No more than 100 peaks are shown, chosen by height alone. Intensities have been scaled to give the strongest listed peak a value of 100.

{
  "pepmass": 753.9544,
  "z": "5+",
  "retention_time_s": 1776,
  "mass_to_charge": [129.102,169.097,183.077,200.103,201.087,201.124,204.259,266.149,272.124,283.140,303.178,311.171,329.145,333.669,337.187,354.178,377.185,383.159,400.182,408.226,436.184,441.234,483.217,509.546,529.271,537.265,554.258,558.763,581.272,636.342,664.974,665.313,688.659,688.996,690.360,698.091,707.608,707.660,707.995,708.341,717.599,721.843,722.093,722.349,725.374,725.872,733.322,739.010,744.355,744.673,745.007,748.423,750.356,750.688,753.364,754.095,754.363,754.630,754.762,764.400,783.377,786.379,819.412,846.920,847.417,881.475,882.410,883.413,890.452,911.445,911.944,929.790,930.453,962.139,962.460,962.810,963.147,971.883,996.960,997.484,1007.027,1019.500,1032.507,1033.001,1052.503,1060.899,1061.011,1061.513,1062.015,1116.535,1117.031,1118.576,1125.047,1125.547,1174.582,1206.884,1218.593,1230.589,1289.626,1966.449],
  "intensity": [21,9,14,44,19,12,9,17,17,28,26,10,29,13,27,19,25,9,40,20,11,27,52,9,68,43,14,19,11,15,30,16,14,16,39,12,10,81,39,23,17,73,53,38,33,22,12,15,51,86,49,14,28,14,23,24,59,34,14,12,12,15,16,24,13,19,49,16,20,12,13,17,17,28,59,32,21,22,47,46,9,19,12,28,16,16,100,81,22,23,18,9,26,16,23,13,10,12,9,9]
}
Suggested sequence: AQEAPGQAEPPAAAEVQGAGNENEPREADKSHPEQR
Conf.: confident, 99%
Runners-up: -
Calculated monoisotopic mass: 3764.7375 Da; Matched intensity: 47%; Cleavages seen: 21 of 35; Protein's organism: Homo sapiens; Precursor neutral mass: 3764.736 Da
Fragment assignments: 183.077 -> b2-NH3; 200.103 -> b2; 266.149 -> int PPA; 272.124 -> int AAE; 283.140 -> int PGQ; 303.178 -> y2; 311.171 -> int PAAA; 329.145 -> b3; 333.669 -> y5(2+); 337.187 -> int PPAA; 354.178 -> int APGQ; 377.185 -> y6(2+); 383.159 -> b4-NH3; 400.182 -> b4; 408.226 -> int PPAAA; 441.234 -> y7(2+); 529.271 -> y4; 554.258 -> b6; 664.974 -> y17(3+); 665.313 -> y17(3+) M+1; 688.659 -> y18(3+); 688.996 -> y18(3+) M+1; 707.660 -> y19(3+); 707.995 -> y19(3+) M+1; 725.374 -> y12(2+); 725.872 -> y12(2+) M+1; 750.356 -> y20(3+); 750.688 -> y20(3+) M+1; 783.377 -> y21(3+); 846.920 -> y14(2+); 847.417 -> y14(2+) M+1; 881.475 -> y7; 882.410 -> b9; 883.413 -> b9 M+1; 911.445 -> y15(2+); 911.944 -> y15(2+) M+1; 929.790 -> y26(3+); 962.139 -> y27(3+); 996.960 -> y17(2+); 1061.011 -> y19(2+); 1061.513 -> y19(2+) M+1; 1062.015 -> y19(2+) M+2; 1218.593 -> b13; 1230.589 -> y22-NH3(2+); 1289.626 -> b14

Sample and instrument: Species sampled: Homo sapiens. Sample details: clinical group: histologically normal; time: fetal; material: gut; extract: basic reversed-phase peptide fractionation; method: basic reversed-phase fractionation, LTQ Orbitrap Elite; fraction: 06. Digested with trypsin. Ion dissociation was performed by HCD.